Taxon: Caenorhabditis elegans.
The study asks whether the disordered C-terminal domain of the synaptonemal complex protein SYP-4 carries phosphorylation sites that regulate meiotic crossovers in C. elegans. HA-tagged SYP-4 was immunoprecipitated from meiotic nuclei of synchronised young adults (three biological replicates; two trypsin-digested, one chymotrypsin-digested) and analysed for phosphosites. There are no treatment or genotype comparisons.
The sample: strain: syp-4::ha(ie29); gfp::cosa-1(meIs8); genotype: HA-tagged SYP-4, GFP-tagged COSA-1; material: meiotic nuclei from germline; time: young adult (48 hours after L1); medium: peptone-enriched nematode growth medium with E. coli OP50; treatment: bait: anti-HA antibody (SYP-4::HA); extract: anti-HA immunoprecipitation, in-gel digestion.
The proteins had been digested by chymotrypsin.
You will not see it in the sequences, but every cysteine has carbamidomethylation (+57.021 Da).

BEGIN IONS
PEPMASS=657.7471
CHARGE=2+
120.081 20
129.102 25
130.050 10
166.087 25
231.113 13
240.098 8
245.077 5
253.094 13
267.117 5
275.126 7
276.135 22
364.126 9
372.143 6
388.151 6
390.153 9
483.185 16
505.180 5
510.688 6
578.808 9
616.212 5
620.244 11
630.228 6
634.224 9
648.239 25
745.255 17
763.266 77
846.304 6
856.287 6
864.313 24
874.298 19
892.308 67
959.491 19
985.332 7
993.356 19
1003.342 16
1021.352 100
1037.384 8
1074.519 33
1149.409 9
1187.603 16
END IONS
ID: (ac)-SEDHHDEEQF (prob. 0.99)
Modifications: acetylation on the N-terminus
Elemental formula: C54H71N15O24
Mass error: +0.0 ppm
Share of listed intensity explained: 71%
Bond coverage: 6 of 9
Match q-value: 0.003
Protein's organism: Caenorhabditis elegans
Precursor neutral mass: 1313.480 Da
Matched peaks:
y1 +F 166.087
b1 +(ac)-S 130.050
b5 648.239
b6 +D 763.266
b7 +E 892.308
b8 +E 1021.352
b9 +Q 1149.409
y2-H2O 276.135
b5-H2O 630.228
b6-H2O 745.255
b7-H2O 874.298
b8-H2O 1003.342
a5 620.244
a7 864.313
a8 993.356
int. ED 245.077
int. DH 253.094
int. HH 275.126
int. DHH 390.153
int. DHHD 505.180
immonium F 120.081